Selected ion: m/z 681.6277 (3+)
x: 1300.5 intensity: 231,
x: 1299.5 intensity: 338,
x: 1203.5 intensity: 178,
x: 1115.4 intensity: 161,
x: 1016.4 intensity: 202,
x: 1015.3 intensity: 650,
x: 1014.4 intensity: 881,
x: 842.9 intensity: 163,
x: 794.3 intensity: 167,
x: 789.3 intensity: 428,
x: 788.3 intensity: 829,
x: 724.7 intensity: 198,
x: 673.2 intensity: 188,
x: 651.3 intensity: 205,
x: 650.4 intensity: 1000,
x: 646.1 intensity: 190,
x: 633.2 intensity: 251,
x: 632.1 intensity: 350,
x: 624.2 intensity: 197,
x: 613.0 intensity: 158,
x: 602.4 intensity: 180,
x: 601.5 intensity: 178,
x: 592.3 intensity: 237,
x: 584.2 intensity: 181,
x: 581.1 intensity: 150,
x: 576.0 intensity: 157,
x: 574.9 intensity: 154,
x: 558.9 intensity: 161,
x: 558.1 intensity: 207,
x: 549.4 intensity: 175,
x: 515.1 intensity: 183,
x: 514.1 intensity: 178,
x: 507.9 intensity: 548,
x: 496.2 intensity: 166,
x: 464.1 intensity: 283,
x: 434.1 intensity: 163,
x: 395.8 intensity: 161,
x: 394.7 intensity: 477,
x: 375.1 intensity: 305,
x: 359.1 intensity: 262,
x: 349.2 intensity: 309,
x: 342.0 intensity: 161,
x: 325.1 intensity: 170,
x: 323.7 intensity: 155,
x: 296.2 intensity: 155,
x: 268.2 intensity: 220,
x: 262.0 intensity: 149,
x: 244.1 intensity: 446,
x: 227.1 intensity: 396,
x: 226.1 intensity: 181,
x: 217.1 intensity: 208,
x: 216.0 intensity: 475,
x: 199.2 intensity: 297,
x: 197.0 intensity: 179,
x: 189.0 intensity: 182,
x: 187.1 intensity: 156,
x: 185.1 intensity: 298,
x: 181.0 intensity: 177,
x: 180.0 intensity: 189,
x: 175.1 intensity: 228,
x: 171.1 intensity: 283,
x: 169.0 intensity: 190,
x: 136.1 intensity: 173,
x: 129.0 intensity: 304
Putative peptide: NEDAS[Phospho]FPSTPEPVKDSSR
Confidence: 98%
PTMs: phosphorylation on S5
Precursor error: -0.8 ppm
Matched intensity: 55%
Bond coverage: 11 of 17
Protein: Reticulon-4 (Rtn4, Q9JK11)
Measured neutral mass: 2041.861 Da
Stretches of unproven order: N1-E2, A4-F6, P7-S8, P10-E11, P12-V13
Matched peaks: 175.1 [y1], 262.0 [y2], 349.2 [y3], 464.1 [y4], 592.3 [y5], 788.3 [y7], 394.7 [y7(2+)], 1014.4 [y9], 507.9 [y9(2+)], 1115.4 [y10], 558.1 [y10(2+)], 1299.5 [y12], 650.4 [y12(2+)], 434.1 [y12(3+)], 244.1 [b2], 359.1 [b3], 515.1 [b9(2+)], 549.4 [y10-18(2+)], 226.1 [b2-18], 342.0 [b3-17], 646.1 [b6-98], 216.0 [a2], 842.9 [y15(2+) or b16-98(2+)], 789.3 [y7 isotope], 1015.3 [y9 isotope], 1300.5 [y12 isotope]

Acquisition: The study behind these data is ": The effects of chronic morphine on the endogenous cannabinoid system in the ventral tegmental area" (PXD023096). Sample source (organism): Rattus norvegicus. Recorded for this sample: strain: Sprague Dawley; material: ventral tegmental area tissue; extract: RIPA lysate, SDS-PAGE in-gel trypsin digest. The experiment used Orbitrap Fusion Lumos as its mass spectrometer. Fragment masses are of low resolution, good to about 0.5 m/z.